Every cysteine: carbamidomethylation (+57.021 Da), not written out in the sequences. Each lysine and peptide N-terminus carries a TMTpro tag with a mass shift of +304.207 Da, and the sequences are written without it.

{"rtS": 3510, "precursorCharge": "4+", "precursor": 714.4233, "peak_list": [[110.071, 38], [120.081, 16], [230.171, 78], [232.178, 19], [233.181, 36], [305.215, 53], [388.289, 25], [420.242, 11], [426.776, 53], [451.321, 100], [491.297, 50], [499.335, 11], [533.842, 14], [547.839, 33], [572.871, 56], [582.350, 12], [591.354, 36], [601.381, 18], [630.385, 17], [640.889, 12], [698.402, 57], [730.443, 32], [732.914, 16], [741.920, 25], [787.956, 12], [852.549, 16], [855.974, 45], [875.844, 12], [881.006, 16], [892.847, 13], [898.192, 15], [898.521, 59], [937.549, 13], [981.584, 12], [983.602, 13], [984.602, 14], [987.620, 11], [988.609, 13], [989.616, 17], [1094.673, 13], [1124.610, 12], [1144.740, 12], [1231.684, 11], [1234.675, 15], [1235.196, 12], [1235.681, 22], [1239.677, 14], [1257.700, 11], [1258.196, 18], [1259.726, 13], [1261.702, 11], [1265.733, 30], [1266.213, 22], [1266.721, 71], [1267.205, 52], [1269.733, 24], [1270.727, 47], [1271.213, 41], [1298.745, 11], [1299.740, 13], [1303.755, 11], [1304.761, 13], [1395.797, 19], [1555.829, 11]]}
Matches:
1) KDEISVDSLDFNKK (near certain, 99%)
Modified residues: only the fixed ones | Calculated monoisotopic mass: 2853.6594 Da | Precursor mass error: +1.6 ppm | Explained intensity: 45% | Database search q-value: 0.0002
Fragment annotation: immonium F (120.08), cleaved tag (305.22), b(2)++ (426.78), y(1) (451.32), b(3)++ (491.30), y(3)++ (499.34), b(4)++ (547.84), y(4)++ (572.87), b(5)-H2O++ (582.35), b(5)++ (591.35), y(5)++ (630.39), b(6)++ (640.89), b(7)++ (698.40), y(7)++ (730.44), b(8)-H2O++ (732.91), b(8)++ (741.92), y(8)++ (787.96), b(2) (852.55), b(10)++ (855.97), y(10)++ (881.01), y(11)++ (937.55), b(3) (981.58), b(4) (1094.67), y(4) (1144.74), b(7) (1395.80)

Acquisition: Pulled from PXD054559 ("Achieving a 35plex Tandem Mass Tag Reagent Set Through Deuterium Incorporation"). The specimen is from Homo sapiens. Recorded for this sample: material: cells. Protease: trypsin. Fragmentation used: HCD.